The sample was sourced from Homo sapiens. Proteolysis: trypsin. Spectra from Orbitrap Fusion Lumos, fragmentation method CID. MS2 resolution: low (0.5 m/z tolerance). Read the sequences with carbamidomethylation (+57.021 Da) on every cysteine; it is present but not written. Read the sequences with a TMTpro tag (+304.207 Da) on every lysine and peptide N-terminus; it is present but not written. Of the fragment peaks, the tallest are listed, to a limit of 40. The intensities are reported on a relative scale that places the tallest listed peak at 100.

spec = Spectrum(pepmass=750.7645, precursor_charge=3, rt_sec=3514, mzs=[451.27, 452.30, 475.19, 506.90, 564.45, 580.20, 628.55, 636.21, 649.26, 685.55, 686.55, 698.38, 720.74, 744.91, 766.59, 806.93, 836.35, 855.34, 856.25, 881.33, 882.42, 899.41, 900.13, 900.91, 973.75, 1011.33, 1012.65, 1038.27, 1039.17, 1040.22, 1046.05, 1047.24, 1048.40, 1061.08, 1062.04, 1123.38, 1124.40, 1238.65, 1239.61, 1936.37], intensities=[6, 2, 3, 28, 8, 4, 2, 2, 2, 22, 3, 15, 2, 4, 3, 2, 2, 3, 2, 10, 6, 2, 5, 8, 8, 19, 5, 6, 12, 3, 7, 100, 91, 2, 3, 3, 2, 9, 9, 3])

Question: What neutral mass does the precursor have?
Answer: Computed: 2249.272 Da. Method: (m/z − 1.00728) × 3.

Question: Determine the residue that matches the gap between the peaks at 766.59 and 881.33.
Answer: Observed 114.74, residue mass 115.03, matched to aspartate (D).

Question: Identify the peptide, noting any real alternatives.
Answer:
1. GLYQDLEDKEK [99%]

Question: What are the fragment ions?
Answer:
451.27 → y1
452.30 → y1 isotope
475.19 → b2
506.90 → y3++
564.45 → y4++
580.20 → y2
685.55 → y6++
744.91 → prec-H2O+++
766.59 → b4
806.93 → y8++
881.33 → b5
882.42 → b5 isotope
1012.65 → y3
1123.38 → b7
1238.65 → b8
1239.61 → b8 isotope

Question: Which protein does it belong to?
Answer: Inactive ADP-ribosyltransferase ARH2 (ADPRHL1, Q8NDY3), residues 328 to 338.

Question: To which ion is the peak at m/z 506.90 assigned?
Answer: m/z 506.90, ion y3++, the last 3 residues (KEK), charge 2+.

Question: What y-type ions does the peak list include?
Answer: y1, y2, y3, y4, y6 and y8.

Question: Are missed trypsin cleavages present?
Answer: The chain stayed uncut after K9, which makes 1.